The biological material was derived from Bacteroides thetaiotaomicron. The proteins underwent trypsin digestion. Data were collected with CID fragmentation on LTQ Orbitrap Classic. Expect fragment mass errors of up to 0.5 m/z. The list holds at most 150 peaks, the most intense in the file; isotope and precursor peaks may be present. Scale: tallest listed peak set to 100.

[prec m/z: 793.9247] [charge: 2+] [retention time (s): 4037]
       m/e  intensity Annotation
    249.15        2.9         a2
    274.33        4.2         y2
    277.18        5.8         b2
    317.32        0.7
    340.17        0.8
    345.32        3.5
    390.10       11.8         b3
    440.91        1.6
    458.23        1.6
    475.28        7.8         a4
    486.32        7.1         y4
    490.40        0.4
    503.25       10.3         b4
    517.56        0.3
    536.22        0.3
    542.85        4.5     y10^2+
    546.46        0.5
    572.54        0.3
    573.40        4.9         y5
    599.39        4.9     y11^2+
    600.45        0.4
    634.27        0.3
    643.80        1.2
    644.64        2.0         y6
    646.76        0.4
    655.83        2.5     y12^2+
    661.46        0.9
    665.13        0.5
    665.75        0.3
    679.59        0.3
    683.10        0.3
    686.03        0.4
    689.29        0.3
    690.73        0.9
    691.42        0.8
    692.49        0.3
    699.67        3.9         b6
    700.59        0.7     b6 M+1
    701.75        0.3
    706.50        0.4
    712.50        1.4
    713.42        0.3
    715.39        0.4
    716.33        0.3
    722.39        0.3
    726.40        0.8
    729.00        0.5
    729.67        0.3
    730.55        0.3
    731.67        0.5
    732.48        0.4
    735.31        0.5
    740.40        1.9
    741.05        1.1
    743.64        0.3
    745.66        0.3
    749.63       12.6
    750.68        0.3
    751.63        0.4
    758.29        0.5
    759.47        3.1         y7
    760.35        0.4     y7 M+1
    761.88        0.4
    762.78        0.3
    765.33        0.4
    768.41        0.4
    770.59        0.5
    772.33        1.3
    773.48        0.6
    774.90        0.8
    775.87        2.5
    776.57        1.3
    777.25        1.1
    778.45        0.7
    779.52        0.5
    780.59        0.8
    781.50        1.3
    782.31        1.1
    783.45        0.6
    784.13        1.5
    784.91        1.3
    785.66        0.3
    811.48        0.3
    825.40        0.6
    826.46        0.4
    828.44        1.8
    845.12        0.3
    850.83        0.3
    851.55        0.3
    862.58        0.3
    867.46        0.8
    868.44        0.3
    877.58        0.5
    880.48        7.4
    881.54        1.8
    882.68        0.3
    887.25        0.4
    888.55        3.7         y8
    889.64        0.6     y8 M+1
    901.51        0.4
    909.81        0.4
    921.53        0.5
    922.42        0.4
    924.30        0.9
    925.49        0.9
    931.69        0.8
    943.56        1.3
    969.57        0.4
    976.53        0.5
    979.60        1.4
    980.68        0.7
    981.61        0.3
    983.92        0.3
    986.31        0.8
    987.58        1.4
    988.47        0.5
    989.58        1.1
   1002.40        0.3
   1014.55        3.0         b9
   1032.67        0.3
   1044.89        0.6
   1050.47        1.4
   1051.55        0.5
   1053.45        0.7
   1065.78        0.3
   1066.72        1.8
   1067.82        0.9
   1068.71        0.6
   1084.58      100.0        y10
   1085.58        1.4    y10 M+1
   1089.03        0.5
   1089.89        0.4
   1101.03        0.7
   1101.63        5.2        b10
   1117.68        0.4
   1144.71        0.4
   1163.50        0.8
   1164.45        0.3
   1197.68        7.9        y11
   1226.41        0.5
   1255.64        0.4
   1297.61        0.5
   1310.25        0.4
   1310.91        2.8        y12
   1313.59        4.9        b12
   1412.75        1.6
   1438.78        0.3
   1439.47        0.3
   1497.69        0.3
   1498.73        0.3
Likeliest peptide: YLLLPVEDASPDVR, confident
Molecular formula: C72H115N17O23 | Calculated mass: 1585.8352 Da | Error: -0.2 ppm | Explained intensity: 67% | Bonds covered: 9 of 13 | Order taken from the database: Y1-L2, P5-V6, P11-D12, V13-R14